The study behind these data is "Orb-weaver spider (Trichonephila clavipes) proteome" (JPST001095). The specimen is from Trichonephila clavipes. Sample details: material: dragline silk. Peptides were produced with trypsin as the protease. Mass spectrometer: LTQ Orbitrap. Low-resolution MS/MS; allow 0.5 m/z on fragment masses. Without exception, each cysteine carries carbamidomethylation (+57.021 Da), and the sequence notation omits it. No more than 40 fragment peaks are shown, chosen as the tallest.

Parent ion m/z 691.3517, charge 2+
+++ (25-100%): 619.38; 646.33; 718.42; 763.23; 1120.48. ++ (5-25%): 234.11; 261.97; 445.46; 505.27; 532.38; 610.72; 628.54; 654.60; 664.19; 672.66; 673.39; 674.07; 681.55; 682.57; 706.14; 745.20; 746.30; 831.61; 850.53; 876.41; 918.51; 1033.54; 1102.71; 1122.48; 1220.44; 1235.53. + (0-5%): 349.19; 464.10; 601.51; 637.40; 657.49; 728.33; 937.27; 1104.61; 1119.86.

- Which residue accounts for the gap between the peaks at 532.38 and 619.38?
  The separation is 87.00, consistent with serine (S) at residue mass 87.03.

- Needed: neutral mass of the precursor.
  It comes to 1380.689 Da, via (m/z − 1.00728) × 2.

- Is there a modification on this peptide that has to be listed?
  Nope.

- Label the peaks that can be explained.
  234.11 = a2 | 261.97 = b2 | 349.19 = b3 | 445.46 = y4 | 464.10 = b4 | 532.38 = y5 | 601.51 = y6-H2O | 619.38 = y6 | 646.33 = b6-H2O | 664.19 = b6 | 682.57 = p-H2O^2 | 718.42 = y7 | 745.20 = b7-H2O | 746.30 = b7-NH3 | 763.23 = b7 | 831.61 = y8 | 850.53 = b8 | 918.51 = y9 | 937.27 = b9 | 1033.54 = y10 | 1102.71 = y11-H2O | 1104.61 = b11-H2O | 1120.48 = y11 | 1122.48 = b11 | 1235.53 = b12

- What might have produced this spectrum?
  {"NFSDSLVSSGQLK": "99%"}